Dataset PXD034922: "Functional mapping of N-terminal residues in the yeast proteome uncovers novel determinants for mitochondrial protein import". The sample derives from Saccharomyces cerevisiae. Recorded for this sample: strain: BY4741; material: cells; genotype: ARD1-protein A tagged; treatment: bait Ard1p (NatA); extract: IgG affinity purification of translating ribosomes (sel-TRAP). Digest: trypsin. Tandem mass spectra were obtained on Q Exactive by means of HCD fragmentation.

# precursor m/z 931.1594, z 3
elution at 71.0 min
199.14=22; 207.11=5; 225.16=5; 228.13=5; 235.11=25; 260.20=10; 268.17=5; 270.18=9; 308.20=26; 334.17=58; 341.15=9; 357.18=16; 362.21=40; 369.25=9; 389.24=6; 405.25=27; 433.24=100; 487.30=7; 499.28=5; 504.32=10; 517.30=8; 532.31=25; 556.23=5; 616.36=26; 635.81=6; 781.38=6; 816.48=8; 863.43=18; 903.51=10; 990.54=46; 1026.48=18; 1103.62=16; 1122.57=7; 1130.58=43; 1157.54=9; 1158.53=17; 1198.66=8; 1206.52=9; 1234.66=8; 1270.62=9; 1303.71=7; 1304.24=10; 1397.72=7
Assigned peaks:
* 260.20 = y2 +IK
* 389.24 = y3 +E
* 517.30 = y4 +Q
* 616.36 = y5 +V
* 816.48 = y7 +SI
* 903.51 = y8 +S
* 990.54 = y9 +S
* 1103.62 = y10 +I
* 1234.66 = y11 +M
* 1397.72 = y12 +Y
* 1130.58 = y20(2+)
* 199.14 = b2 +VV
* 362.21 = b3 +Y
* 433.24 = b4 +A
* 532.31 = b5 +V
* 499.28 = y4-18
* 405.25 = a4
* 504.32 = a5
* 207.11 = int. YA-28
* 228.13 = int. VQ
* 235.11 = int. YA
* 268.17 = int. AVP
* 308.20 = int. PPI
* 334.17 = int. VYA
* 341.15 = int. PDQ
* 357.18 = int. VQE
Potential peptides:
#1 VVYAVPPIPDQSQYMISSSIVQEIK (99%)
Formula: C127H203N29O39S
Calculated monoisotopic mass: 2790.4514 Da
Mass error: +1.8 ppm
Intensity explained: 78%
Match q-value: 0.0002
Protein match: COPII coat assembly protein SEC16 (SEC16, P48415)
Location: 1004-1028
Organism: Saccharomyces cerevisiae
Measured neutral mass: 2790.456 Da
Order taken from the database: P6-Q13, S19-I20, I24-K25